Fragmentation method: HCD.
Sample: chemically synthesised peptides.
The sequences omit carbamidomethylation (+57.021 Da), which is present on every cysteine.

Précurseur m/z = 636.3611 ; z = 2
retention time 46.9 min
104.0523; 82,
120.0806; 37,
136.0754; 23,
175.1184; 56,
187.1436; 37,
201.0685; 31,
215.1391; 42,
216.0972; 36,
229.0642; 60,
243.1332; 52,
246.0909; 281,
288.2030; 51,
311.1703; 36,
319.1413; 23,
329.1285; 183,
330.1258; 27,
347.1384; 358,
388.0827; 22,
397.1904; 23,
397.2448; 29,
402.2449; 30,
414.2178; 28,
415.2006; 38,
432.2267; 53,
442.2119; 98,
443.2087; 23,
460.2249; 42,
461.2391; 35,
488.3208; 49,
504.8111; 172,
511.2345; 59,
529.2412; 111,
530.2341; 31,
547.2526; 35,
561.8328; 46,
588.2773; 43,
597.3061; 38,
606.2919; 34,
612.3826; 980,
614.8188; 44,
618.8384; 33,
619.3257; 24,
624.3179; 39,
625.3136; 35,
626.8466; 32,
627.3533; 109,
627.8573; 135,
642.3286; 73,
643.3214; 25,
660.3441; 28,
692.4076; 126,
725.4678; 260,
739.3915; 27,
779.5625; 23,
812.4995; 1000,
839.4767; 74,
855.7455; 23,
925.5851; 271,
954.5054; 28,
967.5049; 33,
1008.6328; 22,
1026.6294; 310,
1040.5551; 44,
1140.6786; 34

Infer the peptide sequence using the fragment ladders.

The neutral mass is 1270.708 Da for the 2+ precursor at m/z 636.3611.

y series, C-terminal end first, starting from the mass of water plus a proton (19.018):
y1 175.1184: +156.1006 = R
y2 288.2030: +113.0846 = L/I
y3 402.2449: +114.0419 = N
y5 612.3826: +210.1377 = a gap that may be L/I + P (this step gives no order)
y6 725.4678: +113.0852 = L/I
y7 812.4995: +87.0317 = S
y8 925.5851: +113.0856 = L/I
y9 1026.6294: +101.0443 = T
y10 1140.6786: +114.0492 = N
Difference between MH+ and the last y ion: 131.04 = M

b-ion series, N-terminus onward, starting at 1.007 (a proton):
b2 246.0909: +245.0836 = a gap that may be M + N (this step gives no order)
b3 347.1384: +101.0475 = T
b4 460.2249: +113.0865 = L/I
b5 547.2526: +87.0277 = S
b6 660.3441: +113.0915 = L/I

These singly charged ions give only part of the sequence: MNTLSL{210.1377}NLR. Read L as L or I.

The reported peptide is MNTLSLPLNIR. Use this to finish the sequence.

The gap of 210.1377 is PL, calculated 210.137.
Total: 1270.707 Da calculated, 1270.708 Da from the precursor.

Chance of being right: 99%
Fragment annotation:
  104.0523 imm. M
  175.1184 y1
  187.1436 TL-CO internal
  215.1391 TL internal
  216.0972 NT internal
  229.0642 b2-NH3
  246.0909 b2
  288.2030 y2
  319.1413 a3
  329.1285 b3-H2O
  347.1384 b3
  402.2449 y3
  432.2267 a4
  442.2119 b4-H2O
  460.2249 b4
  504.8111 y9-H2O^2
  529.2412 b5-H2O
  530.2341 b5-NH3
  547.2526 b5
  561.8328 y10-H2O^2
  612.3826 y5
  627.3533 prec-H2O^2
  627.8573 prec-H2O^2 13C
  642.3286 b6-H2O
  660.3441 b6
  725.4678 y6
  812.4995 y7
  925.5851 y8
  1008.6328 y9-H2O
  1026.6294 y9
  1140.6786 y10
Apparently also in the isolation window: ETSNFGFSLLR [z=2] - y4 488.3208, y6 692.4076, y7 839.4767, y9 1040.5551